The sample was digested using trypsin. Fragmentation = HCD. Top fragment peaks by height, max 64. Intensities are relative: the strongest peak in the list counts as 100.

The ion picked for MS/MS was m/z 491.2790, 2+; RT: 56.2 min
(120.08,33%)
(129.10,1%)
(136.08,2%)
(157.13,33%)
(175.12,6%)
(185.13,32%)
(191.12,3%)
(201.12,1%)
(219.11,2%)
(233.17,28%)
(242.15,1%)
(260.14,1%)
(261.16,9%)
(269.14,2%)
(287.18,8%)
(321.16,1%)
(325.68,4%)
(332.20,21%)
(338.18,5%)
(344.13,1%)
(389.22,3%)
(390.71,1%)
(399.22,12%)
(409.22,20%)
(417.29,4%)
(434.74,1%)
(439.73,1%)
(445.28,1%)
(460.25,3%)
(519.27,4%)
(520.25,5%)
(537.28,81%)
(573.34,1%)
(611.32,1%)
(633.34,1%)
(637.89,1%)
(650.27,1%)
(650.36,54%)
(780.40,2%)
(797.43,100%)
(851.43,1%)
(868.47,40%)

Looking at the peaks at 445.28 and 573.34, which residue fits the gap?
Measured gap 128.06 versus residue mass 128.06: a match to glutamine (Q).

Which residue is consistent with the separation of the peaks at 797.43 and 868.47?
The residue matching the gap of 71.04 is alanine (A), residue mass 71.04.

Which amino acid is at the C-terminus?
Arginine (R).

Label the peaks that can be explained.
| m/z | ion |
|---|---|
| 175.12 | y1 |
| 338.18 | y2 |
| 409.22 | y3 |
| 537.28 | y4 |
| 269.14 | y4^2 |
| 650.36 | y5 |
| 325.68 | y5^2 |
| 797.43 | y6 |
| 399.22 | y6^2 |
| 868.47 | y7 |
| 434.74 | y7^2 |
| 185.13 | b2 |
| 332.20 | b3 |
| 445.28 | b4 |
| 573.34 | b5 |
| 321.16 | y2-NH3 |
| 519.27 | y4-H2O |
| 520.25 | y4-NH3 |
| 633.34 | y5-NH3 |
| 780.40 | y6-NH3 |
| 390.71 | y6-NH3^2 |
| 157.13 | a2 |
| 417.29 | a4 |
| 191.12 | internal AF-CO |
| 219.11 | internal AF |
| 233.17 | internal FI-CO |
| 242.15 | internal IQ |
| 261.16 | internal FI |
| 389.22 | internal FIQ |
| 460.25 | internal AFIQ |
| 120.08 | F immonium |
| 136.08 | Y immonium |

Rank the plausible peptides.
#1 LAFIQAYR, 99%

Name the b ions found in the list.
b2, b3, b4 and b5.